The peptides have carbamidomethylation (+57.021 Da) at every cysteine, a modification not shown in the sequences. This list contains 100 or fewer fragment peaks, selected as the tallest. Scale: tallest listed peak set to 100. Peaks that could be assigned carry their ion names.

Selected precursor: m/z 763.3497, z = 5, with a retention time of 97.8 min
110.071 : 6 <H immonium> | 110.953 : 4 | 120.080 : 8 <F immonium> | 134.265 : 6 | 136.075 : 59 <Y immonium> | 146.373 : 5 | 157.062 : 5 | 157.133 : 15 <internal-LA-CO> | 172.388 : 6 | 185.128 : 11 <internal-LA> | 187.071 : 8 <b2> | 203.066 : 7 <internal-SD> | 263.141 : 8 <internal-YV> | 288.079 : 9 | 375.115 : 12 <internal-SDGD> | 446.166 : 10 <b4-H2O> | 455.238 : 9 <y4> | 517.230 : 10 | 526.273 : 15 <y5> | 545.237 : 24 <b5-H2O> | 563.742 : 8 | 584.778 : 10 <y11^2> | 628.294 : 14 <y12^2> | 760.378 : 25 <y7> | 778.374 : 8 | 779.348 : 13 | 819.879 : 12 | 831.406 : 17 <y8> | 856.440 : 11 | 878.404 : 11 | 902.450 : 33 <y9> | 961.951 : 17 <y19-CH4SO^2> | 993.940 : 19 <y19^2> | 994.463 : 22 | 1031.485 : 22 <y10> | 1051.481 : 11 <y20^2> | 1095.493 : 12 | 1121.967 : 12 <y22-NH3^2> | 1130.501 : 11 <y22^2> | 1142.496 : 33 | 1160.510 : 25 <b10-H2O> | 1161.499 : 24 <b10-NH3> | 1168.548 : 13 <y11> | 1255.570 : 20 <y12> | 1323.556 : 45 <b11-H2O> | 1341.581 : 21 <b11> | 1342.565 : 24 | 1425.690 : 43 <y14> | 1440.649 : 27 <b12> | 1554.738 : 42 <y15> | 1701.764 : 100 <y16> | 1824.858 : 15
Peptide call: EGYNVVDHYTYVLASDGDLM[+15.9949]EGISHEAASFAGHNK 0.99
Modifications: oxidation on M20; Elemental formula: C166H242N44O58S; Precursor error: +1.6 ppm; Intensity explained: 78%; Bonds covered: 17 of 34; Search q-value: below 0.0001; Protein: Transketolase (tkt, P66962); Location: 141-175; Species: Staphylococcus aureus; Order taken from the database: E1-G2, Y3-Y11, A14-S15, G17-L19, G22-I23, S29-F30, G32-K35

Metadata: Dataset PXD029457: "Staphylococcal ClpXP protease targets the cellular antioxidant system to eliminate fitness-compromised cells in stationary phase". Taxonomy: Staphylococcus aureus. Protease: trypsin. Measurements were performed with Orbitrap Fusion Lumos as the instrument.